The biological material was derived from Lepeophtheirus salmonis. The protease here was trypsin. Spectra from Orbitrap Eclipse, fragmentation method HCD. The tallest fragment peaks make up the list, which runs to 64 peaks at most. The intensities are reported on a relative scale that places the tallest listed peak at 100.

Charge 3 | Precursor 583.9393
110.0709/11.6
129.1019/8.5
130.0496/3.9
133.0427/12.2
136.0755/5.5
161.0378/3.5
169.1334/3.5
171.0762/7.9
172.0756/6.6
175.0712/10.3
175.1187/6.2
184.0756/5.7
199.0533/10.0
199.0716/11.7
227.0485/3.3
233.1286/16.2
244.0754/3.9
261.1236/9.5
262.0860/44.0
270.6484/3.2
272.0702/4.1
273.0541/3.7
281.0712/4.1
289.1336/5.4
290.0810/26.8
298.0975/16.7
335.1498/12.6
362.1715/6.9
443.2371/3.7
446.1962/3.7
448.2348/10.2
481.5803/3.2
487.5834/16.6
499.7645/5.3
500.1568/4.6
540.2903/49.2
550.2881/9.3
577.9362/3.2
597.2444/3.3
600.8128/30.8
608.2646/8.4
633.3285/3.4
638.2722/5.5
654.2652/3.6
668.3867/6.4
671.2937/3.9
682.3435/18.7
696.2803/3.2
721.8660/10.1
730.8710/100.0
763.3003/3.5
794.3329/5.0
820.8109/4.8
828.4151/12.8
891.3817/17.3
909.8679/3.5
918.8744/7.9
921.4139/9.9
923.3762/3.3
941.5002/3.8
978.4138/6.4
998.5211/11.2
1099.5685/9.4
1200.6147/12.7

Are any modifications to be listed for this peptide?
Yes, list carbamidomethylation on C1 and carbamidomethylation on C9.

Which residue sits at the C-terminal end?
Arginine, symbol R.

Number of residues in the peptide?
It has 15 residues.

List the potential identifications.
#1 C[+57.0215]EPYTTGLC[+57.0215]KPGPNR | near certain, 99%

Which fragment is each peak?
{"y13++": 730.8710, "y5": 540.2903, "a2": 262.0860, "y11++": 600.8128, "b2": 290.0810, "y12++": 682.3435, "y13+++": 487.5834, "int PY-CO": 233.1286, "y7": 828.4151, "y11": 1200.6147, "a1": 133.0427, "y9": 998.5211, "y13-H2O++": 721.8660, "int PY": 261.1236, "y10": 1099.5685, "y10++": 550.2881, "int PYT": 362.1715, "y6": 668.3867, "y1": 175.1187, "Imm-Y": 136.0755, "int C[+57.0215]K": 289.1336, "y9++": 499.7645, "b2-H2O": 272.0702, "y8": 941.5002, "y4": 443.2371, "int PYTTGL": 633.3285, "precursor-H2O+++": 577.9362, "y5++": 270.6484}